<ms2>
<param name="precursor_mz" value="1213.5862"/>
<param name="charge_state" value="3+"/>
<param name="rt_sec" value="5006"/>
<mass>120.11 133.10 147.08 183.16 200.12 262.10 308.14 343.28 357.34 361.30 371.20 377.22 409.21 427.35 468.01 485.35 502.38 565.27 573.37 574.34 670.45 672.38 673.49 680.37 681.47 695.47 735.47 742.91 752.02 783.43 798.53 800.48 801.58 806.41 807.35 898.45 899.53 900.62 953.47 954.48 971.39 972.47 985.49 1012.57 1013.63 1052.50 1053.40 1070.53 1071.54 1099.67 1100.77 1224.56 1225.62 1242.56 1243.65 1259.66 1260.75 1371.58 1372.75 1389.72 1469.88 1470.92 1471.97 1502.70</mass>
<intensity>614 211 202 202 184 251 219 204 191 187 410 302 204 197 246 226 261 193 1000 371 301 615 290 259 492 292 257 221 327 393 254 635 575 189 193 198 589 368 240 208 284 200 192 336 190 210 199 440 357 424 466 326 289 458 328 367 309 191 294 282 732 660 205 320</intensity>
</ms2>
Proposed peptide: EQHGIDGSFVGDFLVTC(+57.02)FC(+57.02)PLC(+57.02)SLVQVAQQVK (99%)
Modified residues: carbamidomethylation on C17, carbamidomethylation on C19 and carbamidomethylation on C22
Molecular formula: C160H248N42O49S3
Monoisotopic mass: 3637.7367 Da
Mass error: +0.0 ppm
Intensity explained: 70%
Backbone bonds with an ion: 18 of 31
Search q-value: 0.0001
Source protein: Uncharacterized protein (A0A913X9L5)
Species: Exaiptasia diaphana
Precursor neutral mass: 3637.737 Da
Peak labels: [(120.11, "Imm-F"), (147.08, "y1+"), (377.22, "b3-H2O+"), (485.35, "y4-NH3+"), (502.38, "y4+"), (565.27, "b5+"), (573.37, "y5+"), (574.34, "y5+ isotope"), (672.38, "y6+"), (673.49, "y6+ isotope"), (680.37, "b6+"), (695.47, "b13++"), (735.47, "y13++"), (752.02, "b14++"), (783.43, "y7-NH3+"), (800.48, "y7+"), (807.35, "b8-NH3+"), (899.53, "y8+"), (900.62, "y8+ isotope"), (953.47, "b9-H2O+"), (971.39, "b9+"), (972.47, "b9+ isotope"), (1012.57, "y9+"), (1013.63, "y9+ isotope"), (1052.50, "b10-H2O+"), (1070.53, "b10+"), (1071.54, "b10+ isotope"), (1099.67, "y10+"), (1224.56, "b12-H2O+"), (1225.62, "b12-H2O+ isotope"), (1242.56, "b12+"), (1243.65, "b12+ isotope"), (1259.66, "y11+"), (1260.75, "y11+ isotope"), (1371.58, "b13-H2O+"), (1372.75, "y12+"), (1389.72, "b13+"), (1469.88, "y13+"), (1470.92, "y13+ isotope"), (1502.70, "b14+")]

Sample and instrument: The sample analysed here came from Exaiptasia diaphana. The sample: material: host tissue fraction (symbionts removed). Digestion enzyme: trypsin. Instrument and fragmentation method: Orbitrap Fusion Lumos, HCD. Low-resolution MS/MS; allow 0.5 m/z on fragment masses.